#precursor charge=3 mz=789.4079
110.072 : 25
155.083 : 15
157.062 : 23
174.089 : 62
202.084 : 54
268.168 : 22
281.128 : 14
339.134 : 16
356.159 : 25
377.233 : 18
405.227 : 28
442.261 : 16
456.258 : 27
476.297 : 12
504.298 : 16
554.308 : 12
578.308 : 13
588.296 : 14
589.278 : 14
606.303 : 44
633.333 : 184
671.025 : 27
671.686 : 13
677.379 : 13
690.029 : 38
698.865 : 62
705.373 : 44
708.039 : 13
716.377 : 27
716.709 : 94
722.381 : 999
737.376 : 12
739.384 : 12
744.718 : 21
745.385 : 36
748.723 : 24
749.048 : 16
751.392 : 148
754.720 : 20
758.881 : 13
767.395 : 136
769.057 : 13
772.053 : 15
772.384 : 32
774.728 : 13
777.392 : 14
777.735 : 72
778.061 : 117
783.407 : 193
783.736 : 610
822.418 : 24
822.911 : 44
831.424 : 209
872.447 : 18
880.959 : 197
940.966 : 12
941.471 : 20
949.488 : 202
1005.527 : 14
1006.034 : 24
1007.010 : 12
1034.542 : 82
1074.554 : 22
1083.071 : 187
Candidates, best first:
  NSPGLHVQHMGTSHGITRPSPR, probability 0.99
Molecular formula: C99H160N36O30S | Calculated mass: 2365.1822 Da | Precursor mass error: +8.3 ppm | Bonds covered: 12 of 21 | Protein: Coiled-coil domain-containing protein 6 (CCDC6, Q16204) | Residues: 394-415 | Organism: Homo sapiens | Precursor neutral mass: 2365.202 Da
Annotation: y(4) at 456.258; y(8)++ at 442.261; y(10)++ at 554.308; y(13)++ at 698.865; y(14)++ at 767.395; y(15)++ at 831.424; y(16)++ at 880.959; y(17)++ at 949.488; y(18)++ at 1006.034; y(19)++ at 1034.542; y(19)+++ at 690.029; y(20)++ at 1083.071; y(20)+++ at 722.381; y(21)+++ at 751.392; b(2) at 202.084; b(4) at 356.159; b(6) at 606.303; b(7) at 705.373; y(14)-NH3++ at 758.881; y(15)-H2O++ at 822.418; y(15)-NH3++ at 822.911; y(16)-NH3++ at 872.447; y(17)-NH3++ at 940.966; y(20)-NH3++ at 1074.554; b(3)-H2O at 281.128; b(4)-NH3 at 339.134; b(6)-H2O at 588.296; b(6)-NH3 at 589.278; a(2) at 174.089; a(6) at 578.308; a(7) at 677.379; p-H2O+++ at 783.407; p-NH3+++ at 783.736; internal PG at 155.083; internal PGL at 268.168; internal PGLH at 405.227; internal PGLHV at 504.298; H immonium at 110.072; y(17)-NH3++ M+1 at 941.471

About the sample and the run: The sample analysed here came from Homo sapiens. Fragmented using HCD.